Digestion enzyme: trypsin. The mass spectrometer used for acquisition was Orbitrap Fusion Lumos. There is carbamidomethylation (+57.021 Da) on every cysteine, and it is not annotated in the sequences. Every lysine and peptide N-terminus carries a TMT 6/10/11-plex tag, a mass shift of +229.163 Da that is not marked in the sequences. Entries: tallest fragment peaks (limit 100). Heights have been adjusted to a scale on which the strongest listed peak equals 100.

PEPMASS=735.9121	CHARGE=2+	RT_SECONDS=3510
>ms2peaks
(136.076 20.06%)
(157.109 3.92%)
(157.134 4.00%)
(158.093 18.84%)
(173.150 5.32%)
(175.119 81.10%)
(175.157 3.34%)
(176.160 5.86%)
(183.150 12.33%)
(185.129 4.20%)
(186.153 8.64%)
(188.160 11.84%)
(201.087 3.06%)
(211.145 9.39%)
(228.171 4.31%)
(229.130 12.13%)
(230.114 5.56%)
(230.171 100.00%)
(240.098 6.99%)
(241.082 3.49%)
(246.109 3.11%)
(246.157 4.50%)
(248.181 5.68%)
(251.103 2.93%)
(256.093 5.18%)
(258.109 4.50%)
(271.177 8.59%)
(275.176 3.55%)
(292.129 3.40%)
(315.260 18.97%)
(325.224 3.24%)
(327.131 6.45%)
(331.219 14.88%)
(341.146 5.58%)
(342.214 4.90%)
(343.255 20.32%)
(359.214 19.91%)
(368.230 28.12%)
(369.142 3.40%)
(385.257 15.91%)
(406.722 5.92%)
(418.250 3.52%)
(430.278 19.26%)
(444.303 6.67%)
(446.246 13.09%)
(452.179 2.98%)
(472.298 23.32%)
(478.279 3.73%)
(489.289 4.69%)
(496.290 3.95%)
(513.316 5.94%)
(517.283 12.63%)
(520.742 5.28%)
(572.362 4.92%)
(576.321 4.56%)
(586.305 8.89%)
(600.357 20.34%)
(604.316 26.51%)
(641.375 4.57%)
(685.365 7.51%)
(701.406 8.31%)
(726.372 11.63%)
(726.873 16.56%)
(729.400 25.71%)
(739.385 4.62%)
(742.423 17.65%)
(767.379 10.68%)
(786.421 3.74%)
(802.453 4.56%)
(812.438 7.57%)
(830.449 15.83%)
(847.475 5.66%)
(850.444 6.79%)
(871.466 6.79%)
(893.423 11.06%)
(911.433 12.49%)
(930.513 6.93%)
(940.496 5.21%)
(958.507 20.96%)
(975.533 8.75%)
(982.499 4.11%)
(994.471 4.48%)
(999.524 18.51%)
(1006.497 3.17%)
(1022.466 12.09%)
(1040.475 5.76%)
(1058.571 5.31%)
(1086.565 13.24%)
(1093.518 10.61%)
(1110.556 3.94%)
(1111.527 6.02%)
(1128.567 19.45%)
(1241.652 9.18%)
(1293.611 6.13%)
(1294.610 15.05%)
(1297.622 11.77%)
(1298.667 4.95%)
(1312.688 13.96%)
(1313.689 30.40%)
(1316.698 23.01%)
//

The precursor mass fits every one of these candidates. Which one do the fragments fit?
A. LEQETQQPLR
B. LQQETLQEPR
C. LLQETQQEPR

Answer: A
Matched b and y fragment ions: 15 for A, 3 for B and 3 for C.

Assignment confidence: 0.99
Explained peaks: 175.119 [y1], 385.257 [y3], 513.316 [y4], 641.375 [y5], 742.423 [y6], 871.466 [y7], 999.524 [y8], 1128.567 [y9], 343.255 [b1], 472.298 [b2], 600.357 [b3], 729.400 [b4], 830.449 [b5], 958.507 [b6], 1086.565 [b7], 157.109 [y1-H2O], 158.093 [y1-NH3], 271.177 [y2-NH3], 368.230 [y3-NH3], 496.290 [y4-NH3], 982.499 [y8-NH3], 1110.556 [y9-H2O], 812.438 [b5-H2O], 940.496 [b6-H2O], 315.260 [a1], 444.303 [a2], 572.362 [a3], 701.406 [a4], 802.453 [a5], 930.513 [a6], 1058.571 [a7], 230.171 [cleaved tag]